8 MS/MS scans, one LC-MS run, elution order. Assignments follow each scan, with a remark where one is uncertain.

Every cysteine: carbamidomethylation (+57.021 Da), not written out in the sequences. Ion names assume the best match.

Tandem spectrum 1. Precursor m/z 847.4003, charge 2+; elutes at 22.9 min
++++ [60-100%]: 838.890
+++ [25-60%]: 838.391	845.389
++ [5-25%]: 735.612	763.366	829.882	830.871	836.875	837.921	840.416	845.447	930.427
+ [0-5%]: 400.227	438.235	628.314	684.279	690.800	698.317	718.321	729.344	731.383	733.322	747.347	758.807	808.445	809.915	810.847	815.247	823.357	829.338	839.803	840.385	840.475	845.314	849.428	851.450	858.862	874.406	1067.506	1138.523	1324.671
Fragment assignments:
mz,ion
438.235,y4
930.427,y10
1067.506,y11
1138.523,y12
698.317,y14^2
747.347,b7-17
838.391,precursor-18^2
838.890,precursor-17^2
Possible identities: {"QGIEQAHGTGYGGSGFK": 0.90}
Calculated monoisotopic mass: 1692.7856 Da; Precursor mass error: +0.3 ppm; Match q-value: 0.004

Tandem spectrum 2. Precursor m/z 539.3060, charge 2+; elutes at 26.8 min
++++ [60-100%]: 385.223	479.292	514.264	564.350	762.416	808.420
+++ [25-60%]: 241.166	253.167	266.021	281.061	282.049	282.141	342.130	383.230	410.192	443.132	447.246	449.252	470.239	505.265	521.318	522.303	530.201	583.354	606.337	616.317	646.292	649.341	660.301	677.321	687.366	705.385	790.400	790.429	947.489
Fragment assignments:
mz,ion
564.350,y4
808.420,y6
385.223,b3
514.264,b4
677.321,b5
790.400,b6
947.489,y7-17
253.167,b2-17
660.301,b5-17
762.416,a6
Possible identities: {"LRDEYILR": 0.99}
Calculated monoisotopic mass: 1076.5978 Da; Precursor mass error: -0.4 ppm; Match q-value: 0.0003

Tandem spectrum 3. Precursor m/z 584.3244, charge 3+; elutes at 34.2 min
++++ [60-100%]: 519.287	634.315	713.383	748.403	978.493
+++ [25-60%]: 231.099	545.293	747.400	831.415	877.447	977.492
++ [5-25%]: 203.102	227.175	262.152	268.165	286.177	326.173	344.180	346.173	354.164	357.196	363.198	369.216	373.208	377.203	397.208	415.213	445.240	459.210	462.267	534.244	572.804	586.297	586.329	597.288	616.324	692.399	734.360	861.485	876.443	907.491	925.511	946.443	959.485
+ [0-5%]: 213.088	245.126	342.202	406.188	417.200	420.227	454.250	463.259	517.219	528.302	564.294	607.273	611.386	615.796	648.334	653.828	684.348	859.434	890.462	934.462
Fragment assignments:
mz,ion
377.203,y3
545.293,y5
616.324,y6
713.383,y7
357.196,y7^2
925.511,b8
463.259,b8^2
692.399,b6-17
907.491,b8-18
454.250,b8-18^2
Possible identities: {"QLKEPIDTIPAPATEK": 0.90}
Calculated monoisotopic mass: 1749.9513 Da; Precursor mass error: +0.1 ppm; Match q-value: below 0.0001

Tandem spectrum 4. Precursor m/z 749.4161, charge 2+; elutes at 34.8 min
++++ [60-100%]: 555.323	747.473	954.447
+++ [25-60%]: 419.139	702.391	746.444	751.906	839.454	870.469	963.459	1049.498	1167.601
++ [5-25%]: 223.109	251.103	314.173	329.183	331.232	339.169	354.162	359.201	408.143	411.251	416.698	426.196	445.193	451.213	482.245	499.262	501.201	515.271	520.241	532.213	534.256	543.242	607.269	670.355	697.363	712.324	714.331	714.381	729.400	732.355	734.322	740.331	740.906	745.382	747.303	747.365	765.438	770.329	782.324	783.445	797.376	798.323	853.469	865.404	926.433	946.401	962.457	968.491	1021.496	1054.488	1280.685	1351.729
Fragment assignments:
mz,ion
331.232,y3
670.355,b6
783.445,b7
870.469,b8
1167.601,b11
1280.685,b12
1351.729,b13
765.438,b7-18
740.906,precursor-17^2
Possible identities: {"IRDEVGLSPAELAK": 0.90}
Calculated monoisotopic mass: 1496.8199 Da; Precursor mass error: -1.5 ppm; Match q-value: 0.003
Further peaks fit a co-eluting peptide: SYVTSPPSFSNDAK [z=2] - b2 251.103, y5 534.256, b7 732.355, y8 865.404, y9 962.457, y10 1049.498

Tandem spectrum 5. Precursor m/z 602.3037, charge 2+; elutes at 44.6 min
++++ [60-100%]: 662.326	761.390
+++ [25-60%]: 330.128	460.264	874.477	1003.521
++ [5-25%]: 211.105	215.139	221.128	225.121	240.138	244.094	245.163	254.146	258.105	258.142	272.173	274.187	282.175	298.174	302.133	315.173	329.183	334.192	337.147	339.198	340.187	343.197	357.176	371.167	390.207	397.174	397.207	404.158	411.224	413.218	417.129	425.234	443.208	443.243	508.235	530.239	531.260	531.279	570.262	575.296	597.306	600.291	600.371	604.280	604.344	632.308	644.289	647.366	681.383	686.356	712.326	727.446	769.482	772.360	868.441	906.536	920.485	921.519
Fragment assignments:
mz,ion
274.187,y2
460.264,y3
575.296,y4
662.326,y5
761.390,y6
874.477,y7
1003.521,y8
330.128,b3
443.208,b4
443.243,y3-17
302.133,a3
Possible identities: {"AEEIVSDWVR": 0.99}
Calculated monoisotopic mass: 1202.5932 Da; Precursor mass error: -0.3 ppm; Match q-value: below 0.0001

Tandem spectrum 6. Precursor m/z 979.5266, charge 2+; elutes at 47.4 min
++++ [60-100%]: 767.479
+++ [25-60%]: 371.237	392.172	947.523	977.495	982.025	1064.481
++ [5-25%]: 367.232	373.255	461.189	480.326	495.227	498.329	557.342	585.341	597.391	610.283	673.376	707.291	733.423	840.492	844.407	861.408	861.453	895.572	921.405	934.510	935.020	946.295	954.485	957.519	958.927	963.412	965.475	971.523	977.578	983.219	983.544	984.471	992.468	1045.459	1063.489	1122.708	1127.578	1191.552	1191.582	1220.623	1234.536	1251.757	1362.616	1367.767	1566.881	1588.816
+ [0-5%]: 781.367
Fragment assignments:
mz,ion
371.237,y3
557.342,y5
767.479,y7
895.572,y8
1122.708,y10
1251.757,y11
733.423,y13^2
1566.881,y14
840.492,y15^2
392.172,b3
1063.489,b9
1191.582,b10
1045.459,b9-18
1127.578,b10-64
Possible identities: {"MM[Oxidation]LTVDENLKPLSVPVR": 0.55, "M[Oxidation]MLTVDENLKPLSVPVR": 0.45}

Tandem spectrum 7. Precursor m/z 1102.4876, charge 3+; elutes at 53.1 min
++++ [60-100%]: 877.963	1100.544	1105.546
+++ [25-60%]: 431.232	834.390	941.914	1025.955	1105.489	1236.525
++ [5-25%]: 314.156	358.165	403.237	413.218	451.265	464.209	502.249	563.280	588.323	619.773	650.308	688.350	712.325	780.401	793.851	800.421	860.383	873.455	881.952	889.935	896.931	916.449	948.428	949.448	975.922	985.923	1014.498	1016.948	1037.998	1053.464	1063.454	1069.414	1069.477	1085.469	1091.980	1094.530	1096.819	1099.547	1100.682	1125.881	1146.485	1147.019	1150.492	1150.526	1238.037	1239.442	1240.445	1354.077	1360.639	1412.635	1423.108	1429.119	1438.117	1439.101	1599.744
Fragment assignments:
mz,ion
464.209,y4
563.280,y5
650.308,y6
834.390,y8
948.428,y9
1063.454,y10
1150.492,y11
712.325,y14^2
793.851,y15^2
1146.485,y21^2
1438.117,y27^2
431.232,b4
1014.498,b10
941.914,y18-18^2
1429.119,y27-18^2
314.156,b3-18
413.218,b4-18
780.401,b8-18
403.237,a4
1096.819,precursor-17^3
Possible identities: {"VMTVPGNVSEFDEDQAYSVSSDNPSSVSSDR": 0.90}
Calculated monoisotopic mass: 3304.4314 Da; Precursor mass error: +2.9 ppm; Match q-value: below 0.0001

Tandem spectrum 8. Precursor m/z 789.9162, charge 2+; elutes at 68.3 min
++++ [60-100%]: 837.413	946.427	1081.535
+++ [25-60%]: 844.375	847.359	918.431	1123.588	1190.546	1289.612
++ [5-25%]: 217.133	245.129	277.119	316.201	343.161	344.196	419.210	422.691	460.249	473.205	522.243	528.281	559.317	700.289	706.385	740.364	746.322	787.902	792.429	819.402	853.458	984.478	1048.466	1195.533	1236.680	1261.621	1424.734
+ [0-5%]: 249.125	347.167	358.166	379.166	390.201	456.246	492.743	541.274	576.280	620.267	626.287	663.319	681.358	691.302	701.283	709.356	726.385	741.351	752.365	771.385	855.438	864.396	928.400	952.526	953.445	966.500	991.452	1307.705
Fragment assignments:
mz,ion
347.167,y3
460.249,y4
559.317,y5
706.385,y6
853.458,y7
952.526,y8
1123.588,y10
1236.680,y11
1307.705,y12
343.161,b4
456.246,b5
726.385,b8
709.356,b8-17
855.438,b9-18
Possible identities: {"GDVALGNVFFVIDGR": 0.90}
Calculated monoisotopic mass: 1577.8202 Da; Precursor mass error: -1.5 ppm; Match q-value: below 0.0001
Further peaks fit a co-eluting peptide: RPEDSDFVPFVPFPPDYFAK [z=3] - y4 528.281, b6 700.289, y6 740.364, y7 837.413, b7 847.359, b8 946.427, y8 984.478, y9 1081.535, b10 1190.546, b11 1289.612

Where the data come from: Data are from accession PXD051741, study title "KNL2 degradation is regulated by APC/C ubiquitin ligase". Taxon: Arabidopsis thaliana. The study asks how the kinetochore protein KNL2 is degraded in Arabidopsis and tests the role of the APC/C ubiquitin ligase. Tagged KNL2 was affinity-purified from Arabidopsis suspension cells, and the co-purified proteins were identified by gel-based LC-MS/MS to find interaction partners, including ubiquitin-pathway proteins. Recorded for this sample: extract: IgG bead affinity purification, in-gel tryptic digest. The proteins underwent trypsin digestion. The instrument in this experiment was maXis.